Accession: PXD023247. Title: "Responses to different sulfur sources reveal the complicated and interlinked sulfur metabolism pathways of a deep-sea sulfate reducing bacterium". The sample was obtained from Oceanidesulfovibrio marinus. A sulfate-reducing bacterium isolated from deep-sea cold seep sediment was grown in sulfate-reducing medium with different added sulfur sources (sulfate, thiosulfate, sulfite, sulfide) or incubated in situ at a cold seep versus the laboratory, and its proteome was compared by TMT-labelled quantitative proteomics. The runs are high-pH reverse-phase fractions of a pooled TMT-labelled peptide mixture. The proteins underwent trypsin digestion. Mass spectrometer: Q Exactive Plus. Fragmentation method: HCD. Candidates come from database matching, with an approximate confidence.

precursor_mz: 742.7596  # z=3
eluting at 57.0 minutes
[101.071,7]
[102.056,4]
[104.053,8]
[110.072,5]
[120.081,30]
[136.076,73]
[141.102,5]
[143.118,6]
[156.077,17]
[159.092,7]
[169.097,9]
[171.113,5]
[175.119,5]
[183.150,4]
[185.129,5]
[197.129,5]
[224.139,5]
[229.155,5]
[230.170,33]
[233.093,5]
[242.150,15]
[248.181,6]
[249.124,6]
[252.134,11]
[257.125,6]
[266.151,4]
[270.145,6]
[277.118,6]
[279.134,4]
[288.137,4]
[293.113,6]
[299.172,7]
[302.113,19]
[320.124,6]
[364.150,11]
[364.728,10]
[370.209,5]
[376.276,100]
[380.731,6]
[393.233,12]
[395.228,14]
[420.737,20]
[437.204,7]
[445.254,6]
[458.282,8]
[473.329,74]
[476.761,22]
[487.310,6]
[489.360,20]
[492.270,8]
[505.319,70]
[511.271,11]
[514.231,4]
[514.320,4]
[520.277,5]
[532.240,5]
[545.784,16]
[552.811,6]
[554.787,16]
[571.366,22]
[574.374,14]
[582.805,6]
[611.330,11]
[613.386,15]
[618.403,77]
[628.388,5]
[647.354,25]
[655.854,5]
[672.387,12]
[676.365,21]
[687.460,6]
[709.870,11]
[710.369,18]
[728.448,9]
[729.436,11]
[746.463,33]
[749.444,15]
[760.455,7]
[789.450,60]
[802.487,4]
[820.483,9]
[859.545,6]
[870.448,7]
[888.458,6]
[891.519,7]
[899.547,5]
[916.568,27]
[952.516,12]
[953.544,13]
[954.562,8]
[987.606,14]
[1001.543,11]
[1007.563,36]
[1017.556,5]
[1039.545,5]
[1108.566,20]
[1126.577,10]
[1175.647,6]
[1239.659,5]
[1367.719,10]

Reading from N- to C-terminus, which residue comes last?
K = lysine.

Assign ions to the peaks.
101.071: imm. Q | 102.056: imm. E | 136.076: imm. Y | 143.118: GL-CO internal | 159.092: imm. W | 171.113: GL internal | 185.129: LA internal | 230.170: whole tag | 242.150: LQ internal | 299.172: GLQ internal | 364.728: y4-H2O++ | 370.209: AGLQ internal | 376.276: y1+ | 393.233: b1+ | 487.310: y2-H2O+ | 505.319: y2+ | 618.403: y3+ | 676.365: b3+ | 728.448: y4-H2O+ | 729.436: y4-NH3+ | 746.463: y4+ | 789.450: b4+ | 859.545: y5+ | 899.547: y6-NH3+ | 916.568: y6+ | 952.516: b5+ | 987.606: y7+ | 1039.545: b6+ | 1108.566: b7-H2O+ | 1126.577: b7+ | 1239.659: b8+ | 1367.719: b10+

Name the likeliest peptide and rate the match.
  [TMT6plex]-YPWIYSSLAGLQLEK[TMT6plex]: 99%

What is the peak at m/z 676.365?
Peak at m/z 676.365, assigned b3+: the first 3 residues (YPW), charge 1+.

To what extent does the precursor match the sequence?
Error +3.0 ppm vs. calculated m/z 742.7573.

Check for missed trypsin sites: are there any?
None.